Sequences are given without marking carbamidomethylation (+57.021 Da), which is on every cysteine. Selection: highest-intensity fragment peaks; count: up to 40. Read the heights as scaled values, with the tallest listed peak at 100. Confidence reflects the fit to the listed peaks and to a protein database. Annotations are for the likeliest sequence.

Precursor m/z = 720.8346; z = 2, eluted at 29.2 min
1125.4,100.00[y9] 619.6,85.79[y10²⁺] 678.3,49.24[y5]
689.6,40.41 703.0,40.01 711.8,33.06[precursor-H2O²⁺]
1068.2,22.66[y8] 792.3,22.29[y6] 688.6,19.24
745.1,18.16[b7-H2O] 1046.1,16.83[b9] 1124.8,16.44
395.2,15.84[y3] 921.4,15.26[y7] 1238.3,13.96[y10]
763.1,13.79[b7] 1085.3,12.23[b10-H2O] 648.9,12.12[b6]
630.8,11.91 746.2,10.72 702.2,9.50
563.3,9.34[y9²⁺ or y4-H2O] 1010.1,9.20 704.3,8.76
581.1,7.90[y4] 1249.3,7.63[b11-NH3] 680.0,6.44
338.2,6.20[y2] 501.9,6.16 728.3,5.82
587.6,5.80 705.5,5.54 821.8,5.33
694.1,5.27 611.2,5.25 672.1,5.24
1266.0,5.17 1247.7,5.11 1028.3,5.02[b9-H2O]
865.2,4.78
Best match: TTIGM[Oxidation]ENPWGYR
Estimated probability: 0.99
Calculated mass: 1439.6503 Da
Mass error: +3.0 ppm
Protein: 23S rRNA m(5)U-1939 methyltransferase (C8U37_10689, A0A2T5IMB5)
Precursor neutral mass: 1439.655 Da
Residues the ladder does not order: Y11-R12

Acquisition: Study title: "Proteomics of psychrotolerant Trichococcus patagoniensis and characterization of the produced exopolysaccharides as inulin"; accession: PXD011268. Origin (species): Trichococcus patagoniensis. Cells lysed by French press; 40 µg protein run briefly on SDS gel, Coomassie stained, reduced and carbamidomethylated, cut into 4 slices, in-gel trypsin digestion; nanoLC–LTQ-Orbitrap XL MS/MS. The proteins underwent trypsin digestion. Peptides were fragmented with CID. Fragments were measured at unit resolution, so match them within 0.5 m/z.